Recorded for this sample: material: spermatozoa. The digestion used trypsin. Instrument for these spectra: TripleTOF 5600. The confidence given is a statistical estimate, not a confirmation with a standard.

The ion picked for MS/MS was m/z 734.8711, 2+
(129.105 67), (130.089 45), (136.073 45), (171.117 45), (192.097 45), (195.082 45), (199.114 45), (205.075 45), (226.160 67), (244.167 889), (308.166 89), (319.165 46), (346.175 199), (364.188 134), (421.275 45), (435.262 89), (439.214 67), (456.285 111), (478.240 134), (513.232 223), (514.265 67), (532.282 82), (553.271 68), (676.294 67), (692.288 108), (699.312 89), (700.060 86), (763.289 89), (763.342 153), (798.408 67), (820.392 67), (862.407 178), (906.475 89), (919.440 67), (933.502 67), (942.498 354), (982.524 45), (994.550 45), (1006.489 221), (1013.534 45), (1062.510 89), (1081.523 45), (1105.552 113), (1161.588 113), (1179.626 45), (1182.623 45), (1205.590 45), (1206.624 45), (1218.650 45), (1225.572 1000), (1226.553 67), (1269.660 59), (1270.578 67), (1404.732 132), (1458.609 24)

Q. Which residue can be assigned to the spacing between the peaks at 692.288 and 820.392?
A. The residue mass of lysine (K) is 128.095, which matches the gap of 128.104.

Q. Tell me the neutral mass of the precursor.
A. The expression (m/z − 1.00728) × 2 evaluates to 1467.728 Da.

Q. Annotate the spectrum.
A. 244.167: y2+; 692.288: y6+; 820.392: y7+; 919.440: y8+; 1006.489: y9+; 1105.552: y10+; 553.271: y10++; 1218.650: y11+; 364.188: b3+; 906.475: b8+; 1225.572: b11+; 130.089: y1-NH3+; 346.175: b3-H2O+; 532.282: b5-H2O+; 136.073: Imm-Y

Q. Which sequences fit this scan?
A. {"YSLVSVKEM[+15.9949]GDPK": 0.99}